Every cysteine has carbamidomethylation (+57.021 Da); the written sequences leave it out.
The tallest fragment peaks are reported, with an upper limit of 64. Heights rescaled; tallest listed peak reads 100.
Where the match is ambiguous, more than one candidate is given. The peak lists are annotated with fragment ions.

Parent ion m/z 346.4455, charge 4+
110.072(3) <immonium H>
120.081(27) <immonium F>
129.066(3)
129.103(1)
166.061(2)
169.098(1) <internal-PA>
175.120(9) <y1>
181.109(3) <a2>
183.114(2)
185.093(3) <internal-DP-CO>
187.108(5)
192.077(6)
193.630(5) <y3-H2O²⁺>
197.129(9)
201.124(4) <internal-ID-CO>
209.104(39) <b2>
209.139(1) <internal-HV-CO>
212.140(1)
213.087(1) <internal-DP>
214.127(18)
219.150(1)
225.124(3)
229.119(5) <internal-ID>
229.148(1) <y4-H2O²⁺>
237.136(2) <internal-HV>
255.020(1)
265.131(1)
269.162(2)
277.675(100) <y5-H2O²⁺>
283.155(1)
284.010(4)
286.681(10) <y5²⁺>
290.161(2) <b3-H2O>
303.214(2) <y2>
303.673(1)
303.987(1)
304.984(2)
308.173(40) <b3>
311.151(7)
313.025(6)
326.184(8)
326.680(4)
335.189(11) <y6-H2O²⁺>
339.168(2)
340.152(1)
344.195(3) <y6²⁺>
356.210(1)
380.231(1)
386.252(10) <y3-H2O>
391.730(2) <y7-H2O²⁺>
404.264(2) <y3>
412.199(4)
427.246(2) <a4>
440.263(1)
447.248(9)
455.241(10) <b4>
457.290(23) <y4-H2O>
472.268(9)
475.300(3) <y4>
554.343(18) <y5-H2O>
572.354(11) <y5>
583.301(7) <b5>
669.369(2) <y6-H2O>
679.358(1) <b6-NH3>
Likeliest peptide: AHVFQIDPATKR, probability 99%
Mods: none
Formula: C62H99N19O17
Precursor mass error: +4.5 ppm
Intensity explained: 76%
Bond coverage: 10 of 11
From protein: Homer protein homolog 3 (HOMER3, Q9NSC5)
Protein positions: 14-25
Protein's organism: Homo sapiens

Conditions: Sample organism: Homo sapiens. Proteolysis was carried out with trypsin. Precursor fragmentation: HCD.